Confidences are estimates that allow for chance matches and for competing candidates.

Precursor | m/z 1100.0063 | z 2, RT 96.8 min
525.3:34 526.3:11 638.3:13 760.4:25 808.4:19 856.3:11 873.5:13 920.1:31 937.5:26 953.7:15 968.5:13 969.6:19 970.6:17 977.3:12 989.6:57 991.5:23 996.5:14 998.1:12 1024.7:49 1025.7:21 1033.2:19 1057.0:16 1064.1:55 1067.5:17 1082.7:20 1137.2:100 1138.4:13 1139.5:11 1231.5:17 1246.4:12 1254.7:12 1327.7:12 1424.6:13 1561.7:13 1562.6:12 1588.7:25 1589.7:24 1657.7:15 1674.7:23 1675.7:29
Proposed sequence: VC(+57.02)TPASC(+57.02)GLGEVC(+57.02)GLLPSGQH
Probability: 90%
Chemical formula: C90H147N27O31S3; Calculated mass: 2197.9918 Da; Share of listed intensity explained: 26%; Bonds covered: 6 of 20; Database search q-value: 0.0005; Observed mass: 2197.998 Da
Fragment ions: 525.3 -> y5, 638.3 -> y6 +L, 808.4 -> y8 +GL, 968.5 -> y9 +C(+57.02), 1067.5 -> y10 +V, 920.1 -> y18^2, 1231.5 -> b12, 1561.7 -> b15 +C(+57.02)GL, 1674.7 -> b16 +L, 526.3 -> y5 13C, 1562.6 -> b15 13C, 1675.7 -> b16 13C

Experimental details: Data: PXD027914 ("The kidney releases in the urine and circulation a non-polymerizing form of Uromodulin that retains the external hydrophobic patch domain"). The biological material was derived from Homo sapiens. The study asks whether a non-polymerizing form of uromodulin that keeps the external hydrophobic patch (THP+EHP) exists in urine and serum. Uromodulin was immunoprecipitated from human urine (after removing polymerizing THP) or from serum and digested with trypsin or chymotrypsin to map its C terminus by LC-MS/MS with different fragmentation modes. Sample details: method: Orbitrap Fusion Lumos, chymotrypsin digest, CID. Proteins were subjected to digestion with chymotrypsin. Fragmented by CID. MS2 resolution: low (0.5 m/z tolerance).